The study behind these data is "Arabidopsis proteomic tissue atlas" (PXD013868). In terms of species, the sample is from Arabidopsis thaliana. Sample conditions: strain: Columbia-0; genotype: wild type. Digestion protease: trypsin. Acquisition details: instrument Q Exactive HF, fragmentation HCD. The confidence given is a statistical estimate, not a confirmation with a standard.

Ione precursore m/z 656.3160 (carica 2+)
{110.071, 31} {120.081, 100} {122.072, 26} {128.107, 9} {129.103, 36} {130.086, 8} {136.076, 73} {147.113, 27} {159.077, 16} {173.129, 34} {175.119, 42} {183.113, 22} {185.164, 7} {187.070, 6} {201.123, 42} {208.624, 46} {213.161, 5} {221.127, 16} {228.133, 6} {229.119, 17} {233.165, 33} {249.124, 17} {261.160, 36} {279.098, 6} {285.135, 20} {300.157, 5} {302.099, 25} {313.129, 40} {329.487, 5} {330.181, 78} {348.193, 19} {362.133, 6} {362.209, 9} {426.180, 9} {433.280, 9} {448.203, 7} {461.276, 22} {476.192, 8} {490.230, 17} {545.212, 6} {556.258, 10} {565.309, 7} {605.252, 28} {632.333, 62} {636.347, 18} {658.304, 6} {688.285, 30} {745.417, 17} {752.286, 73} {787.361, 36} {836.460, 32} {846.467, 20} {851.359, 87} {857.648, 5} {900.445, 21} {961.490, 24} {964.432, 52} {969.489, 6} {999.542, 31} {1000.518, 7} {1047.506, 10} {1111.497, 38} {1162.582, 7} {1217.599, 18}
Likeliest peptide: VTFLVM(ox)DEADR
Estimated confidence: 99%
Other contenders: none in contention
Calculated monoisotopic mass: 1310.6177 Da; Cleavages seen: 7 of 10; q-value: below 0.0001; Stretches of unproven order: V1-T2, E8-D10
Annotation: Imm-F 120.081, internal AD-28 159.077, a2 173.129, y1 175.119, b2-18 183.113, internal LV-28 185.164, internal AD 187.070, b2 201.123, internal LV 213.161, internal TF-28 221.127, internal FL-28 233.165, internal TF 249.124, internal FL 261.160, b3-18 330.181, b3 348.193, internal TFL 362.209, y7^2 426.180, a4 433.280, b4 461.276, y4 490.230, y9^2 556.258, y5 605.252, y6-64 688.285, y6 752.286, y7-64 787.361, y7 851.359, y8-64 900.445, y8 964.432, y9-64 1047.506, y9 1111.497